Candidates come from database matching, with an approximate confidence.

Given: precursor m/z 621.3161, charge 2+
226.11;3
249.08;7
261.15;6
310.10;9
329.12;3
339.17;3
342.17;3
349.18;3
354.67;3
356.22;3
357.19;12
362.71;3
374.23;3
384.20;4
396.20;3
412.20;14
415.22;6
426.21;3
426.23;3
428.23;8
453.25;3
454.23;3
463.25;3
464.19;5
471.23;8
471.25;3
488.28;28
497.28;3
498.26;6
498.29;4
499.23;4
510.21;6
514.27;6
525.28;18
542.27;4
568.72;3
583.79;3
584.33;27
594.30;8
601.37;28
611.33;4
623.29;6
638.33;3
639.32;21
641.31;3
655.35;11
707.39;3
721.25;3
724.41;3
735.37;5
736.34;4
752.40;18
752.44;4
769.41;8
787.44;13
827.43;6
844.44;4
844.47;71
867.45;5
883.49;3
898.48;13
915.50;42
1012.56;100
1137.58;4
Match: NDPAGWLNINK - 0.99
Mods: none | Elemental formula: C55H84N16O17 | Calculated monoisotopic mass: 1240.6200 Da | Share of listed intensity explained: 65% | Bond coverage: 7 of 10 | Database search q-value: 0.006 | Order taken from the database: N1-D2, N8-I9, N10-K11
Labelled peaks: {"261.15": "y2", "488.28": "y4", "601.37": "y5", "787.44": "y6", "844.47": "y7", "915.50": "y8", "1012.56": "y9", "827.43": "y7-NH3", "898.48": "y8-NH3", "498.26": "y9-NH3²⁺", "310.10": "b3-NH3", "736.34": "b7-H2O", "357.19": "internal-GWL", "412.20": "internal-PAGW", "428.23": "internal-AGWL", "471.23": "internal-GWLN", "525.28": "internal-PAGWL", "639.32": "internal-PAGWLN"}

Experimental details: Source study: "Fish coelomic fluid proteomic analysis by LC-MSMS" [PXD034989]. Proteins were proteolysed with trypsin. Source instrument: timsTOF Pro.